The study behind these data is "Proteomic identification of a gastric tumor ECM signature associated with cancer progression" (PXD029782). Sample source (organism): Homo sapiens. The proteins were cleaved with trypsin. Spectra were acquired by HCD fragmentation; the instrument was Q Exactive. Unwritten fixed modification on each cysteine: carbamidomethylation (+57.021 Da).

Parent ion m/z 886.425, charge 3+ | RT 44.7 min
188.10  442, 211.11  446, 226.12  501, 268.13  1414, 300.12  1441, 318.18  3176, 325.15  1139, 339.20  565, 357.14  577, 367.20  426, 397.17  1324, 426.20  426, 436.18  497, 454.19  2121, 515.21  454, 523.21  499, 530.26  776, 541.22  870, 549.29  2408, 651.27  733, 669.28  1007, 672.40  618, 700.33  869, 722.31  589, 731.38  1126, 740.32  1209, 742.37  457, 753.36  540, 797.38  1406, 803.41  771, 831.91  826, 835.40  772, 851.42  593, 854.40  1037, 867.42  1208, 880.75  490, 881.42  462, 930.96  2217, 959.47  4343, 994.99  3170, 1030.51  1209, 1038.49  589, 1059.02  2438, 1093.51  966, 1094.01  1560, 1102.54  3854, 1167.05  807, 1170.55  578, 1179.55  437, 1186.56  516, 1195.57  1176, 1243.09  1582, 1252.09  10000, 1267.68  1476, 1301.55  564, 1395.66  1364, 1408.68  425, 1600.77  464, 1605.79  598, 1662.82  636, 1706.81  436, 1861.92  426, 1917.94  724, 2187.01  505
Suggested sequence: GPP[Oxidation]GESGAAGPTGPIGSRGPSGPP[Oxidation]GPDGNK 0.75
Annotated peaks:
211.11: int PP[Oxidation]
226.12: int AGP
268.13: b3
300.12: int P[Oxidation]GE
318.18: y3
325.15: b4
397.17: int PP[Oxidation]GE
426.20: a5
436.18: b5-H2O
454.19: b5
515.21: int P[Oxidation]GESGA
523.21: b6-H2O
530.26: y5
541.22: b6
651.27: b8-H2O
669.28: b8
700.33: y7
722.31: b9-H2O
740.32: b9
797.38: y8
803.41: y17 2+
831.91: y18 2+
854.40: y9
867.42: y29 3+
880.75: precursor-NH3 3+
959.47: y21 2+
994.99: y22 2+
1030.51: y23 2+
1038.49: y11
1059.02: y24 2+
1102.54: y25 2+
1167.05: y26 2+
1170.55: b27 2+
1186.56: y27-H2O 2+
1195.57: y27 2+
1243.09: y28-H2O 2+
1252.09: y28 2+
1395.66: y15
1605.79: y17
1662.82: y18
1917.94: y21